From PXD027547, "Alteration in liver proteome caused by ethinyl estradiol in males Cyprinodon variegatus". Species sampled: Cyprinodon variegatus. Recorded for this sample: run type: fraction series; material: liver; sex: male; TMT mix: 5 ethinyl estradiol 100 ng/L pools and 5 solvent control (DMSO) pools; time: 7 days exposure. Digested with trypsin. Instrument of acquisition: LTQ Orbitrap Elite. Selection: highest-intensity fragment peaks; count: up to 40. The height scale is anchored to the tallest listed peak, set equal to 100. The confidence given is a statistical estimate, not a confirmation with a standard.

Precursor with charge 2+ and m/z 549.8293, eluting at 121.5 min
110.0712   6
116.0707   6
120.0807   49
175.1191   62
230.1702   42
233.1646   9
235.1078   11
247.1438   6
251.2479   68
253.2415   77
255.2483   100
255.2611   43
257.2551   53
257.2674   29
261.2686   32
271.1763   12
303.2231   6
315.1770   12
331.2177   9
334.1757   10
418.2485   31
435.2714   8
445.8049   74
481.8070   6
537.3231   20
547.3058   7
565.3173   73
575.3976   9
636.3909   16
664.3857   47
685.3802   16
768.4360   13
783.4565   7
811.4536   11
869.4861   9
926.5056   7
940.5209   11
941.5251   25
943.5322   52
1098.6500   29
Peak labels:
immonium F: 120.0807
y1: 175.1191
intact tag: 230.1702
y2-NH3: 271.1763
a1: 303.2231
b1: 331.2177
int(SFV): 334.1757
b2: 418.2485
y3: 435.2714
a3: 537.3231
b3-H2O: 547.3058
b3: 565.3173
a4: 636.3909
b4: 664.3857
y6: 768.4360
a5: 783.4565
b5: 811.4536
prec: 1098.6500
Rank 1: [+229.1629]-TSFVFLR - 99%
Modifications: a TMT 6/10/11-plex tag on the N-terminus
Molecular formula: C50[13C]4H84N11[15N]O12
Calculated monoisotopic mass: 1097.6436 Da
Mass error: +0.4 ppm
Intensity explained: 40%
Bond coverage: 6 of 6
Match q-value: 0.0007
Observed mass: 1097.644 Da